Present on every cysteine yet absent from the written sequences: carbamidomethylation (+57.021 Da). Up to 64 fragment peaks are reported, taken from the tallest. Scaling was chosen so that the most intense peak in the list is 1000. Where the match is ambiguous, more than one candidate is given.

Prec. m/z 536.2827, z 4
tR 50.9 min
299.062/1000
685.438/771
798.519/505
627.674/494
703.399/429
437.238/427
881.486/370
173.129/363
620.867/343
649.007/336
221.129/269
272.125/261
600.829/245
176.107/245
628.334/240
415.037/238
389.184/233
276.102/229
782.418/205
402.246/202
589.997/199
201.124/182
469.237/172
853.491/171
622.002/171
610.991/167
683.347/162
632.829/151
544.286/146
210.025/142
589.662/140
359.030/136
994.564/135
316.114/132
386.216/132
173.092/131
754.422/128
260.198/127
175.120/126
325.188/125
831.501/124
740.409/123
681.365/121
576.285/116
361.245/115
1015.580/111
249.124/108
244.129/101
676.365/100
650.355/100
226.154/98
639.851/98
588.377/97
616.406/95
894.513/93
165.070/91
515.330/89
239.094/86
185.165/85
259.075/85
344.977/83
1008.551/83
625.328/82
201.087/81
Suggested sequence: FTAEDVKEIDYKDLNTLK (0.90)
Formula: C96H152N22O33
Calculated mass: 2141.0892 Da
Precursor error: +5.8 ppm
Matched intensity: 13%
Measured neutral mass: 2141.102 Da
Residues the ladder does not order: F1-T2, A3-V6, E8-D10, L14-N15, L17-K18
Fragment matches: 703.399 is y6+, 221.129 is a2+, 994.564 is y8+, 260.198 is y2+, 831.501 is y7+, 740.409 is y12++, 361.245 is y3+, 249.124 is b2+, 676.365 is y11++, 588.377 is y5+

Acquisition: Proteolytic enzyme: trypsin. Tandem mass spectra were obtained on Q Exactive HF by means of HCD fragmentation.